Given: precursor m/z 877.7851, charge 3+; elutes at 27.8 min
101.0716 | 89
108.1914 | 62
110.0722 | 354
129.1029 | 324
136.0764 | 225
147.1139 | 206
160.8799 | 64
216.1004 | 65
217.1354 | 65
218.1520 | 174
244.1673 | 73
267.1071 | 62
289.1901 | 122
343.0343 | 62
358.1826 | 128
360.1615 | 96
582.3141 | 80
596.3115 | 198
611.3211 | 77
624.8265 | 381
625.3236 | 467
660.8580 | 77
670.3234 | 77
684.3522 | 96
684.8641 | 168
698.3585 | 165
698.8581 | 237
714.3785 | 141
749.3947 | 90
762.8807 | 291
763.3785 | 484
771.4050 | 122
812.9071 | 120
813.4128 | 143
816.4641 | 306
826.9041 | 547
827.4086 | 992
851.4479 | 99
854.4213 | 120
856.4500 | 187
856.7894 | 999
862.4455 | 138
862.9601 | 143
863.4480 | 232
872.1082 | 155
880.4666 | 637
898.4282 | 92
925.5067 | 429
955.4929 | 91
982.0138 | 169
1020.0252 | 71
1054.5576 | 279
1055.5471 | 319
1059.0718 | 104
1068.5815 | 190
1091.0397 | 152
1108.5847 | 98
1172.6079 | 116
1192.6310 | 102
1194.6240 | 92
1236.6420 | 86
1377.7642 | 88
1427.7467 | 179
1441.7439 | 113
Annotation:
y1 +K	147.1139
y2 +A	218.1520
y3 +A	289.1901
y6 +M(+15.99)AY	670.3234
y8 +PI	880.4666
y11 +EQV	1236.6420
b9	925.5067
b10 +E	1054.5576
b11^2+ +H	596.3115
b12^2+ +G	624.8265
b13^2+ +F	698.3585
b14^2+ +E	762.8807
b15^2+ +Q	826.9041
y8-64	816.4641
y8-17	863.4480
a2	129.1029
parent-64^3+	856.4500
parent-17^3+	872.1082
internal PIM(+15.99)	358.1826
imm Q	101.0716
imm H	110.0722
imm Y	136.0764
b12^2+ isotope	625.3236
b13^2+ isotope	698.8581
b14^2+ isotope	763.3785
b15^2+ isotope	827.4086
Candidate peptides:
  VGAIREALDEHGFEQVPIM(+15.99)AYAAK [near certain]
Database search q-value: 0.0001
From protein: Delta-aminolevulinic acid dehydratase (DEACI_2420, A0A8S0WGB8)
Protein's organism: Acididesulfobacillus acetoxydans

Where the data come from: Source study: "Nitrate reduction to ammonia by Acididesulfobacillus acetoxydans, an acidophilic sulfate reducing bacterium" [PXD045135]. Material from Acididesulfobacillus acetoxydans was analysed. Experimental condition: strain: DSM 29876; material: cells; medium: anoxic basal medium with glycerol and yeast extract; time: mid-exponential phase; treatment: sulfate as electron acceptor (20 mM sulfate). Protein digestion was performed with trypsin. Spectra were acquired by HCD fragmentation; the instrument was Orbitrap Exploris 480.